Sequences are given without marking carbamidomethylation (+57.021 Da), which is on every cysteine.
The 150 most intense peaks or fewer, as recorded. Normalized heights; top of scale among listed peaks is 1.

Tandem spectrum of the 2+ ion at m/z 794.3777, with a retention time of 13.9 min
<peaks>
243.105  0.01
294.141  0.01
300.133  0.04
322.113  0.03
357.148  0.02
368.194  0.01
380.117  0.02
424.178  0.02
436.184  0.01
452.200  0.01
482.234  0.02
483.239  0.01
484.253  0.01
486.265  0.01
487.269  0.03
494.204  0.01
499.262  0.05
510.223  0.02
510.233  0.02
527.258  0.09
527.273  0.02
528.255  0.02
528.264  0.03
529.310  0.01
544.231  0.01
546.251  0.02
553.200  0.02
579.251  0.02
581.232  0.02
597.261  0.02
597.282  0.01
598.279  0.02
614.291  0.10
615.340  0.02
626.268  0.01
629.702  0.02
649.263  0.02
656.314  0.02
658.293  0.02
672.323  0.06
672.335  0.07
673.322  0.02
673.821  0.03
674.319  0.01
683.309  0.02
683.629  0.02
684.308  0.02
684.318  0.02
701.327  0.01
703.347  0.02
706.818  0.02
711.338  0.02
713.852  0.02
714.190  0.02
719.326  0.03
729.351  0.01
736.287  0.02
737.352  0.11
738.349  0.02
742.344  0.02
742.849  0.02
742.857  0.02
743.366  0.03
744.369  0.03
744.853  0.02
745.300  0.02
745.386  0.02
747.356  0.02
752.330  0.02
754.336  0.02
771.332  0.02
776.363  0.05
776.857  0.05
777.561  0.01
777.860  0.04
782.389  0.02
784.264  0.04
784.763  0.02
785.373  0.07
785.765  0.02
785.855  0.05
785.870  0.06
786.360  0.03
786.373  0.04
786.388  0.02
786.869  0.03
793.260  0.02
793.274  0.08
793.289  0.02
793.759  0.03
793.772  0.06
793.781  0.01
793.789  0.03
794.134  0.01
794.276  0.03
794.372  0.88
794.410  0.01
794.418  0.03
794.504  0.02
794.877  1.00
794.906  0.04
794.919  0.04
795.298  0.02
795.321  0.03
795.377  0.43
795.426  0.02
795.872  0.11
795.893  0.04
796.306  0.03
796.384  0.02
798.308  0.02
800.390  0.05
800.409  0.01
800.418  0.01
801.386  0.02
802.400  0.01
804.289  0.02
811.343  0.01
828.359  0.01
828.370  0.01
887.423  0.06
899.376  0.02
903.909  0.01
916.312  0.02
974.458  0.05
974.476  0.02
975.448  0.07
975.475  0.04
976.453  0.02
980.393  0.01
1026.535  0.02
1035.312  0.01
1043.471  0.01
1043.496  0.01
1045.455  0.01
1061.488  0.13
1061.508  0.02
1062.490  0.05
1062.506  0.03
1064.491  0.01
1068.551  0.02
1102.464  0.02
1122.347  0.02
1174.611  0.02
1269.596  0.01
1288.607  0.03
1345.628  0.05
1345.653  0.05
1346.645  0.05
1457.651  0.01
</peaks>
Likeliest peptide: NQGGGLSSSGAGEGQGPK
How sure: confident, 99%
Formula: C62H102N22O27
Error: +7.8 ppm
Explained intensity: 37%
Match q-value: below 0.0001
Protein's organism: Homo sapiens
Measured neutral mass: 1586.741 Da
Fragment matches:
- b2, 243.105
- b3, 300.133
- b4, 357.148
- y5, 486.265
- a6, 499.262
- b6-17, 510.233
- b6, 527.258
- b6 iso1, 528.264
- b7-17, 597.261
- y6-17, 598.279
- b7, 614.291
- y7, 672.335
- b8-18, 683.309
- b8-18 iso1, 684.308
- b8, 701.327
- y17^2, 737.352
- y8, 743.366
- b9-17, 771.332
- y9-18, 782.389
- prec-18^2, 785.373
- prec-17^2, 785.855
- prec-18^2 iso1, 785.870
- prec-17^2 iso1, 786.360
- prec-18^2 iso2, 786.373
- prec-18^2 iso3, 786.869
- prec^2, 794.372
- y9, 800.390
- b10-17, 828.359
- y10, 887.423
- b11-17, 899.376
- y11, 974.458
- y12-18, 1043.471
- y12, 1061.488
- y12 iso1, 1062.490
- b13, 1102.464
- y15, 1288.607
- y16, 1345.628

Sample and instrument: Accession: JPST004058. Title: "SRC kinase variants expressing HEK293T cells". The material is from Homo sapiens. Conditions of this sample: strain: HEK293T; material: cell lysate; extract: TiO2 phosphopeptide enrichment. The enzyme used for digestion was trypsin.